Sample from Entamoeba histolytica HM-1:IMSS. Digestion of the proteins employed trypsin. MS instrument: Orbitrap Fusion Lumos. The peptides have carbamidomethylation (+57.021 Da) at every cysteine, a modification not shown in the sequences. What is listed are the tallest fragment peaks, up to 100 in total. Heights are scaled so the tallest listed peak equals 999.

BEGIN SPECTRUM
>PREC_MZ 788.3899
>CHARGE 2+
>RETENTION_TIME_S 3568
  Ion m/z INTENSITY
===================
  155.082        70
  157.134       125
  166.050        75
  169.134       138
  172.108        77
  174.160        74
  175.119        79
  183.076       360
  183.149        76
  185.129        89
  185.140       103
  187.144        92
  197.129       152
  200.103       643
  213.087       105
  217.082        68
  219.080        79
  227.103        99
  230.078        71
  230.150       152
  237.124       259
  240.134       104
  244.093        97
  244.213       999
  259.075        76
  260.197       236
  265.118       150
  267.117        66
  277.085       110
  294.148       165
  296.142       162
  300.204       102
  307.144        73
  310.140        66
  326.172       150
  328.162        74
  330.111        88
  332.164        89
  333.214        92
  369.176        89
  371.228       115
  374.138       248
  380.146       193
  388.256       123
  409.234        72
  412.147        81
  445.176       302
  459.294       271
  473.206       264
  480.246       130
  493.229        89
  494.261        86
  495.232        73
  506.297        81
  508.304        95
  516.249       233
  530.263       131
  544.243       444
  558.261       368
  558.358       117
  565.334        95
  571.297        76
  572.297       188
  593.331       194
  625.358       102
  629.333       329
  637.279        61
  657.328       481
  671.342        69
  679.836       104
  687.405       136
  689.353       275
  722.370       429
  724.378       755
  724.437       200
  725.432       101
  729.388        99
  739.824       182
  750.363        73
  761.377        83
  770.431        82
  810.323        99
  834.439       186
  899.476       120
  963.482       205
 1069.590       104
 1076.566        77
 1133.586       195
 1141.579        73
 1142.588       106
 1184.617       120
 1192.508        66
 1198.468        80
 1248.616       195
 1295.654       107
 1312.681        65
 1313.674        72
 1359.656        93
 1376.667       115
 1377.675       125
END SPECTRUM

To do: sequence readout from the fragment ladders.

Precursor m/z = 788.3899, charge = 2+, neutral mass = 1574.765 Da.

y ladder, starting at 19.018 for water plus a proton, read from the C-terminus:
y2 260.197: +241.179 = perhaps K + L/I (order unknown)
y3 388.256: +128.059 = Q
y4 459.294: +71.038 = A
y5 558.358: +99.064 = V
y6 687.405: +129.047 = E
y7 834.439: +147.034 = M(+15.99)
y8 963.482: +129.043 = E
y9 1076.566: +113.084 = L/I
y10 1133.586: +57.020 = G
y11 1248.616: +115.030 = D
y12 1376.667: +128.051 = Q
Subtract the last y ion from the whole peptide (MH+): 199.11 = perhaps A + Q (order unknown)

b series read N-terminus first; origin at a proton (1.007):
b2 200.103: +199.096 = perhaps A + Q (order unknown)
b3 328.162: +128.059 = Q

Reading, N- to C-terminus: [199.096]QDGLEM[Oxidation]EVAQ[241.179] (unresolved stretches are given as masses). L is written for L/I.

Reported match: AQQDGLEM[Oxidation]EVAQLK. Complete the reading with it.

AQ weighs 199.096, for the gap of 199.096.
LK weighs 241.179, for the gap of 241.179.
Peptide mass: 1574.761 Da (calculated).

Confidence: 99%
Explained peaks: 172.108 (a_2) | 183.076 (b_2-NH3) | 200.103 (b_2) | 260.197 (y_2) | 328.162 (b_3) | 371.228 (y_3-NH3) | 388.256 (y_3) | 459.294 (y_4) | 558.358 (y_5) | 679.836 (y_12-H2O++) | 687.405 (y_6) | 834.439 (y_7) | 963.482 (y_8) | 1069.590 (y_10-CH4SO) | 1076.566 (y_9) | 1133.586 (y_10) | 1184.617 (y_11-CH4SO) | 1248.616 (y_11) | 1312.681 (y_12-CH4SO) | 1313.674 (y_12-CH4SO isotope) | 1359.656 (y_12-NH3) | 1376.667 (y_12) | 1377.675 (y_12 isotope)